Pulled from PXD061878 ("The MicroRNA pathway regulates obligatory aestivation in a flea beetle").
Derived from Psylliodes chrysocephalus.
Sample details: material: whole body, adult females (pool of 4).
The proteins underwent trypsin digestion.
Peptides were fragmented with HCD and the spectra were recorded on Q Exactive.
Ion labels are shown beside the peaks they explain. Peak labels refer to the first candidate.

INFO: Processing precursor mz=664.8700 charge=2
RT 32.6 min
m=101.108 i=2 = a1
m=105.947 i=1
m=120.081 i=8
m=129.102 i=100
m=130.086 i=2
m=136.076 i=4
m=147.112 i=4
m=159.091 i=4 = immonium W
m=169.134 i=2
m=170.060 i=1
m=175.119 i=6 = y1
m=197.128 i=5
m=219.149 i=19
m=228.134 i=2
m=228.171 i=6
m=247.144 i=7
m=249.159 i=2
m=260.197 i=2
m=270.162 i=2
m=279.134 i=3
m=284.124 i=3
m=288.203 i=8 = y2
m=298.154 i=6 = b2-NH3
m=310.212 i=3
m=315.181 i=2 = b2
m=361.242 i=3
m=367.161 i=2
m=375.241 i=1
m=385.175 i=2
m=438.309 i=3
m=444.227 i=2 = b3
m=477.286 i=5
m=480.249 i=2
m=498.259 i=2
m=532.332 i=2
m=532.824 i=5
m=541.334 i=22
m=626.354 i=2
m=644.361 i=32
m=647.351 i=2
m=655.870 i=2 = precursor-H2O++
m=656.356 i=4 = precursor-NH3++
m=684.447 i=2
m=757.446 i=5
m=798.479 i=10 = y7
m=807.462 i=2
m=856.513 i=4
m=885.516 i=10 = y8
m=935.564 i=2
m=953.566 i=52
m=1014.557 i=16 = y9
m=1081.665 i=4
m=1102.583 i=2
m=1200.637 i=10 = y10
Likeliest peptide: KWESPLTQAIR (0.99)
Formula: C60H97N17O17
Calculated mass: 1327.7248 Da
Precursor mass error: +0.5 ppm
Share of listed intensity explained: 20%
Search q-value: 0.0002
Organism: Psylliodes chrysocephalus
Order not shown by the fragments: P5-A9
Likely co-fragmented peptide: FVKPVIPGETLK, 2+, precursor 664.40. Ions: y1 147.112, b2 247.144, y2 260.197, y3 361.242, b3 375.241, y6 644.361, b6 684.447, y7 757.446, y8 856.513, y9 953.566, y10 1081.665